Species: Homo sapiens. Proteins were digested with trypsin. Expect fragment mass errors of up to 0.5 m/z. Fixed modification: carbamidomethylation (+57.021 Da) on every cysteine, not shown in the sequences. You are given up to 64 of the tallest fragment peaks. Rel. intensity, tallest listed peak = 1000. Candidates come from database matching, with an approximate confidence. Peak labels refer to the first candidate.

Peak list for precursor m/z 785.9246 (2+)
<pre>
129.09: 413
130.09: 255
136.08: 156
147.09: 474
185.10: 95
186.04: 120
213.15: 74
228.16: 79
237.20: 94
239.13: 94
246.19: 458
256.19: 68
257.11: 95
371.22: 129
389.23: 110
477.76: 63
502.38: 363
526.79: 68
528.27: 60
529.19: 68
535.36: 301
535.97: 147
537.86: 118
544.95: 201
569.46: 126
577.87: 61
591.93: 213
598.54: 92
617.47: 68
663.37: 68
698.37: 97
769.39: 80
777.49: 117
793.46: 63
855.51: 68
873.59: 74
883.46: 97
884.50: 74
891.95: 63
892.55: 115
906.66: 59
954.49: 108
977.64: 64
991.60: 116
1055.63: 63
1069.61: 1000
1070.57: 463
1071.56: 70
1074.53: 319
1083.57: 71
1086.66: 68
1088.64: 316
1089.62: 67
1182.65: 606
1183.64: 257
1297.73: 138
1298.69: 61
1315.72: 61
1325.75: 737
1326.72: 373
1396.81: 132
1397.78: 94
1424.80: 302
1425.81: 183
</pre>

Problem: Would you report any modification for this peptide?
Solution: Yes, namely methylation on E12.

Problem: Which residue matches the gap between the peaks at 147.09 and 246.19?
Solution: That is a gap of 99.10, so it matches valine (V) (residue mass 99.07).

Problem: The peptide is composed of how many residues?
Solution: A total of 14 residues.

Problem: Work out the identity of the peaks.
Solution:
- 147.09: y1 +K
- 246.19: y2 +V
- 389.23: y3 +E[Methyl]
- 502.38: y4 +L
- 617.47: y5 +D
- 873.59: y8 +ANA
- 1315.72: y12
- 256.19: b2 +VR
- 569.46: b5 +ALE
- 698.37: b6 +E
- 769.39: b7 +A
- 883.46: b8 +N
- 954.49: b9 +A
- 477.76: b9++
- 1069.61: b10 +D
- 535.36: b10++
- 1182.65: b11 +L
- 591.93: b11++
- 1325.75: b12 +E[Methyl]
- 663.37: b12++
- 1424.80: b13 +V
- 129.09: y1-H2O
- 371.22: y3-H2O
- 239.13: b2-NH3
- 1396.81: a13
- 1297.73: y12-H2O or a12
- 1070.57: b10 iso1
- 1183.64: b11 iso1
- 1326.72: b12 iso1
- 1425.81: b13 iso1

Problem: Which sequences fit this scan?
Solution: VRALEEANADLE[Methyl]VK
How sure: 0.90

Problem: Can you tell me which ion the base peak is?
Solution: The peak at m/z 1069.61 is the ion b10, which here means the first 10 residues (VRALEEANAD), charge 1+.

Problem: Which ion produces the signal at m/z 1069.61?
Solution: The ion observed at m/z 1069.61 is b10. It represents the first 10 residues (VRALEEANAD), charge 1+.

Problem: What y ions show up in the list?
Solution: y1, y2, y3, y4, y5, y8 and y12.

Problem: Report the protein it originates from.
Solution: Keratin, type I cytoskeletal 14 (KRT14, P02533), residues 133 to 146 (not unique: other genes encoding it, 3).